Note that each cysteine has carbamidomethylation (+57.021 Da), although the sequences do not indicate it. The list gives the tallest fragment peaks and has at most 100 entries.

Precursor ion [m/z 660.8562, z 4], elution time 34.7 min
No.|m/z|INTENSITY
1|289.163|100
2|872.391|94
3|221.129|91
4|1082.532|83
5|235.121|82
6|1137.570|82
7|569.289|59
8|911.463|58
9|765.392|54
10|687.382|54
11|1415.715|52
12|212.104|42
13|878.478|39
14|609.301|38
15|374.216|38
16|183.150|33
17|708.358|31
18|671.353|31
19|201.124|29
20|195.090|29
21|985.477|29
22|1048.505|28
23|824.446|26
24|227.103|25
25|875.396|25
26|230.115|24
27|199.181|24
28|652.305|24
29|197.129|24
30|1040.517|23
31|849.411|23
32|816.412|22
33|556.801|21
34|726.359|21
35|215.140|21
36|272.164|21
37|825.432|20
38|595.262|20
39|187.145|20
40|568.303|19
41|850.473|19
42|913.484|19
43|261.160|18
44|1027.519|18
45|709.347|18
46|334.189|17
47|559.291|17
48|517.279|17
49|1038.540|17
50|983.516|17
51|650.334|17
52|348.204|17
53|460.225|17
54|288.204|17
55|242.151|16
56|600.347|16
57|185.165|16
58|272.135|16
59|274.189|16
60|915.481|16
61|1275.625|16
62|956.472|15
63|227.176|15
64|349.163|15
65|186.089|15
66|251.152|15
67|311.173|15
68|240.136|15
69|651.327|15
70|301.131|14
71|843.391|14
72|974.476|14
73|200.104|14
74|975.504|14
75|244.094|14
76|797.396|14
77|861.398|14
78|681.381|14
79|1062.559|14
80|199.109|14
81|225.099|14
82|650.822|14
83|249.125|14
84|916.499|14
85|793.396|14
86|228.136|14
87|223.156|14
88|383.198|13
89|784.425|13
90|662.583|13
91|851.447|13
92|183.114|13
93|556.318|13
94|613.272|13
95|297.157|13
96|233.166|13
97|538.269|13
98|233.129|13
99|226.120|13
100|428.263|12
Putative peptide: HGITEAVGLPHIPVHPIGYYDAQR (0.99)
PTMs: none
Share of listed intensity explained: 25%
Bond coverage: 12 of 23
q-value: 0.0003
Protein: glutamate carboxypeptidase II (FOLH1, A0A286XLX4)
Position in protein: 282-305
Neutral mass: 2639.396 Da
Fragment matches: {"y7": 872.39, "y9": 1082.53, "b8": 765.39, "y12": 1415.72, "b9": 878.48, "b6": 609.30, "y3": 374.22, "b2": 195.09, "y8": 985.48, "y5": 652.31, "b11²⁺": 556.80, "int. PVH": 334.19, "int. LPH": 348.20, "y11-NH3²⁺": 651.33, "int. PHIPVH": 681.38, "y11-H2O²⁺": 650.82, "int. AVG": 228.14, "b8²⁺": 383.20, "b5": 538.27}
Probable co-eluting peptide: TFPNHYTIVTGLYPESHGIIDNR, 4+, precursor 661.84. Ions: b2 249.13, y2 289.16, y4 517.28, y6 687.38, y7 824.45, b7 861.40, b8 974.48, y9 1040.52, y10 1137.57

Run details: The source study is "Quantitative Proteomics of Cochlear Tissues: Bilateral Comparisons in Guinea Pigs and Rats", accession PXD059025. Species listed for the study: Rattus norvegicus and Cavia porcellus. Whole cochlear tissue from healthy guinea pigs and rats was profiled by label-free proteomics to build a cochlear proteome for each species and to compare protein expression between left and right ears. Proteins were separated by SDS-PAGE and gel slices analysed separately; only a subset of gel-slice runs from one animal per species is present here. Sample details: run type: fraction series; material: cochlea (whole tissue); health: healthy; extract: SDS-PAGE in-gel trypsin digest; fraction: gel slice 2. The digesting enzyme was trypsin. Measured on Q Exactive (HCD).